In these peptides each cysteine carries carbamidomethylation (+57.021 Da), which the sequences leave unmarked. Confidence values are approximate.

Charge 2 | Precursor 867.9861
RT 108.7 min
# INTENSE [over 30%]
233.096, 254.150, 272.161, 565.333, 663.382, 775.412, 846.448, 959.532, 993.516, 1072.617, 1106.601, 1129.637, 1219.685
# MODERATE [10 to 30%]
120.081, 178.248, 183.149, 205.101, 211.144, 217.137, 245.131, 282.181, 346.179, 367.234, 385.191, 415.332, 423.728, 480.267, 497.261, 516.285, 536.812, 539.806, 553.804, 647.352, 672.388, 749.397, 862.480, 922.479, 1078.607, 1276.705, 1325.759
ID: PLAVEHGAALIGLTMNK
Probability: 99%
Next best: none
Mods: none
Calculated mass: 1733.9498 Da
Explained intensity: 60%
Bond coverage: 9 of 16
Precursor neutral mass: 1733.958 Da
Peptide ends: one end was not made by the enzyme
Order not fixed by the main ion series: P1-L2, V4-H6, G7-A8, L13-T14, M15-K17
What each peak is:
b2 +PL: 211.144
b3 +A: 282.181
b6 +VEH: 647.352
b8 +GA: 775.412
b9 +A: 846.448
b9^2+: 423.728
b10 +L: 959.532
b10^2+: 480.267
b11 +I: 1072.617
b11^2+: 536.812
b12 +G: 1129.637
b14^2+ +LT: 672.388
b14-18: 1325.759
b14-18^2+: 663.382
a2: 183.149
internal TM-28: 205.101
internal TM: 233.096
internal GLT-18: 254.150
internal GLT: 272.161
internal LTM: 346.179

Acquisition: organism=Moorella thermoacetica ATCC 39073. Proteins were proteolysed with trypsin. The measurements used Orbitrap Fusion Lumos as the mass spectrometer and HCD for fragmentation.